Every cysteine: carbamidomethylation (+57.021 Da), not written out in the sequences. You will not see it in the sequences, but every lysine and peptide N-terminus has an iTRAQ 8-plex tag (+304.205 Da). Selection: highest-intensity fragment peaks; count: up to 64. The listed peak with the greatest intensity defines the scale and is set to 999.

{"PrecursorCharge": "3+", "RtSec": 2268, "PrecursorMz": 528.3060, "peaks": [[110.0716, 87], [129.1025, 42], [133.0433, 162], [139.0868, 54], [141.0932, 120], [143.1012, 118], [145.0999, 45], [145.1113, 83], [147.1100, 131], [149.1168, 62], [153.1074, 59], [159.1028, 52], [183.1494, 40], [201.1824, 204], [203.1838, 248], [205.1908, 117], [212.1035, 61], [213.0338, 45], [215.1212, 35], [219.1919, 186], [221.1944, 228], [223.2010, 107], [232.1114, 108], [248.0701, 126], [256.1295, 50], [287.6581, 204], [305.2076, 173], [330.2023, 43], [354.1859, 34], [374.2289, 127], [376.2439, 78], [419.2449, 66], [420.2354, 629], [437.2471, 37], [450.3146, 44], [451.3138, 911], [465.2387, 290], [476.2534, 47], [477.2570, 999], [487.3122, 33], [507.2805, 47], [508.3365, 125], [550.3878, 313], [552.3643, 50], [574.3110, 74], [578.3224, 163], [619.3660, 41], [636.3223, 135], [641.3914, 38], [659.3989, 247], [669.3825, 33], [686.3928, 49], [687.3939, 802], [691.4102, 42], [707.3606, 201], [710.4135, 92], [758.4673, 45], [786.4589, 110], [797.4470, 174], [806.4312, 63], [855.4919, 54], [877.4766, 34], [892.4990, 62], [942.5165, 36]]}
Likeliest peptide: N[Deamidated]GPLVSCVK
Est. probability: 99%
Chemical formula: C55[13C]14H119N17[15N]2O20S; Bond coverage: 8 of 8; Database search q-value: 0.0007; Neutral mass: 1581.896 Da
What each peak is: 133.0433 Imm-C(cam) | 248.0701 int SC | 420.2354 b1 | 451.3138 y1 | 477.2570 b2 | 550.3878 y2 | 574.3110 b3 | 659.3989 a4 | 669.3825 b4-H2O | 687.3939 b4 | 710.4135 y3 | 758.4673 a5 | 786.4589 b5 | 797.4470 y4 | 855.4919 b6-H2O

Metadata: Sample from Sus scrofa domesticus. Recorded for this sample: run type: fraction series; strain: Duroc x Landrace x Large White crossbred; material: longissimus dorsi skeletal muscle; multiplexed diets: control (1.31% lysine), lysine deficiency (0.83% lysine), lysine rescue, pooled reference; fraction: 12. Protease: trypsin. Acquired on Orbitrap Fusion with HCD.